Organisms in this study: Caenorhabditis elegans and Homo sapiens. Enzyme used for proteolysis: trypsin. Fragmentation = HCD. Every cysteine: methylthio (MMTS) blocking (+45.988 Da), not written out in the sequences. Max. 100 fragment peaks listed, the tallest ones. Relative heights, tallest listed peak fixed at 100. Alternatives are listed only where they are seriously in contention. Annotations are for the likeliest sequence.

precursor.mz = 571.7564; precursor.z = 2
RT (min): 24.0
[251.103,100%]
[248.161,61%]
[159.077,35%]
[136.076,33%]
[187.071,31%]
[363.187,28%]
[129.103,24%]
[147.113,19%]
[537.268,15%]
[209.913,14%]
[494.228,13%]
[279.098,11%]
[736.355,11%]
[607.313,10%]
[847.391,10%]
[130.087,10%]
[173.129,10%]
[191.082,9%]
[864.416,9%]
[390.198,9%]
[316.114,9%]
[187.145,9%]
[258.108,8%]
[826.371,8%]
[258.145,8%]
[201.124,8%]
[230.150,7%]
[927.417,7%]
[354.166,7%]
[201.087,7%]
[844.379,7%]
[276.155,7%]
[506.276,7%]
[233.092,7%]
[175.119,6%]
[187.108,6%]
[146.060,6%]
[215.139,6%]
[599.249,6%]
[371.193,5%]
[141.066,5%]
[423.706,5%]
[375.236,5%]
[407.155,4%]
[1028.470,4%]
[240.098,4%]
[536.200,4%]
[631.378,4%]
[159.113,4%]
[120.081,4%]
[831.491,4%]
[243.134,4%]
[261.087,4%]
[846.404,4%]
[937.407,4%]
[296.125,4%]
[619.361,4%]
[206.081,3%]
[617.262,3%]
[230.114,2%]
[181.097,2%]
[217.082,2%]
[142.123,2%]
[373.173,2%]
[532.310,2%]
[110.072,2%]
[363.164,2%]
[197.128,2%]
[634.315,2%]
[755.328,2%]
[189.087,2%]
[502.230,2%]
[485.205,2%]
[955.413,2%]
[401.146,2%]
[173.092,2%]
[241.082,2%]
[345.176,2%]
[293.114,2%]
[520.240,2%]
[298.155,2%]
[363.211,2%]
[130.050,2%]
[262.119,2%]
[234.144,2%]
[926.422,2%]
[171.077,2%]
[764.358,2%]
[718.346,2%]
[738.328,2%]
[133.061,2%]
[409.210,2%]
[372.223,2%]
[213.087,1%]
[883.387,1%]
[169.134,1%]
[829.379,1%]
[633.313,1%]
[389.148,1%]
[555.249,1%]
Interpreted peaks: [(251.103, "a2"), (248.161, "y2"), (136.076, "immonium Y"), (363.187, "y3"), (129.103, "y1-H2O"), (147.113, "y1"), (494.228, "y4"), (279.098, "b2"), (736.355, "y6"), (607.313, "y5"), (847.391, "y7-NH3"), (130.087, "y1-NH3"), (864.416, "y7"), (258.108, "int QE"), (230.150, "y2-H2O"), (215.139, "int EL-CO"), (371.193, "int QEL"), (423.706, "y7-H2O++"), (407.155, "b3"), (240.098, "int QE-H2O"), (536.200, "b4"), (243.134, "int EL"), (261.087, "b2-H2O"), (846.404, "y7-H2O"), (230.114, "int QE-CO"), (217.082, "int N[+0.9840]T"), (189.087, "int N[+0.9840]T-CO"), (502.230, "int QELM"), (345.176, "y3-H2O"), (718.346, "y6-H2O"), (389.148, "b3-H2O")]
Rank 1: DYQELMN[+0.9840]TK
Conf.: 0.99
Modified residues: deamidation on N7; Elemental formula: C48H75N11O19S; Calculated mass: 1141.4961 Da; Bond coverage: 7 of 8; Protein match: Keratin, type II cytoskeletal 1 (KRT1, P04264); Protein positions: 464-472; Measured neutral mass: 1141.498 Da; Order not fixed by the main ion series: D1-Y2